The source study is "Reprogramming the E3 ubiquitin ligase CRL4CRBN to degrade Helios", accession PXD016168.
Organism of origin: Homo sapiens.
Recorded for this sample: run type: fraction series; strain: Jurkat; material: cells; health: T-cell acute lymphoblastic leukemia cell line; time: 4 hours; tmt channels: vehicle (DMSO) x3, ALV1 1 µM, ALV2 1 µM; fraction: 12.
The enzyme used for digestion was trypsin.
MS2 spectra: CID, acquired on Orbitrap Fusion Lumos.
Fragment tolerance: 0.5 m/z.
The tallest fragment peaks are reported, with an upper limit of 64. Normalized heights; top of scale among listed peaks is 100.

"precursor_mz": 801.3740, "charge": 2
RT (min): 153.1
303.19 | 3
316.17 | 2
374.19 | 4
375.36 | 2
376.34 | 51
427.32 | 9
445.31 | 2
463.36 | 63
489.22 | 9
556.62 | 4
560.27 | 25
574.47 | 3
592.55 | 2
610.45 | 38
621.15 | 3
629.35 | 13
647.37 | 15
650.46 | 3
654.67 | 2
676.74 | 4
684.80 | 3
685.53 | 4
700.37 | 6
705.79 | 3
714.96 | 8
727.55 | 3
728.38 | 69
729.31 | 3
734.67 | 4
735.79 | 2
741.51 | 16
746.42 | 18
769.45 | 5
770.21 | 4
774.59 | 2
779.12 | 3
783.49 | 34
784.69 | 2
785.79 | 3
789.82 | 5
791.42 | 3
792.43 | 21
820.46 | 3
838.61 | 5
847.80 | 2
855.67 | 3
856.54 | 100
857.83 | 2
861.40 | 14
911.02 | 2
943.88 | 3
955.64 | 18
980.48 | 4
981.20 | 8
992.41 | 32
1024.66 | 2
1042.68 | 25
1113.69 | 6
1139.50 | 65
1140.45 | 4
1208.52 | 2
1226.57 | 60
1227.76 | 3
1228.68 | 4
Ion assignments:
m/z 303.19: b(2)
m/z 374.19: b(3)
m/z 376.34: y(1)
m/z 463.36: y(2)
m/z 489.22: b(4)
m/z 560.27: b(5)
m/z 610.45: y(3)
m/z 629.35: b(6)-H2O
m/z 647.37: b(6)
m/z 650.46: y(10)^2
m/z 714.96: y(11)^2
m/z 728.38: b(7)-H2O
m/z 729.31: b(7)-H2O iso1
m/z 741.51: y(4)
m/z 746.42: b(7)
m/z 792.43: p-H2O^2
m/z 838.61: y(5)-H2O
m/z 856.54: y(5)
m/z 861.40: b(8)
m/z 955.64: y(6)
m/z 992.41: b(9)
m/z 1024.66: y(7)-H2O
m/z 1042.68: y(7)
m/z 1113.69: y(8)
m/z 1139.50: b(10)
m/z 1140.45: b(10) iso1
m/z 1208.52: b(11)-H2O
m/z 1226.57: b(11)
m/z 1227.76: b(11) iso1
m/z 1228.68: y(9)
Putative peptide: [Acetyl]-MEADASVDMFSK[TMT6plex]
Estimated confidence: 0.99
Lower-ranked matches: n/a
Modifications: acetylation on the N-terminus and a TMT 6/10/11-plex tag on K12 | Molecular formula: C65[13C]4H109N14[15N]O24S2 | Monoisotopic mass: 1600.7316 Da | Error: +1.2 ppm | Intensity explained: 83% | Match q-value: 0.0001 | Protein's organism: Homo sapiens | Residues whose order the peaks leave open: none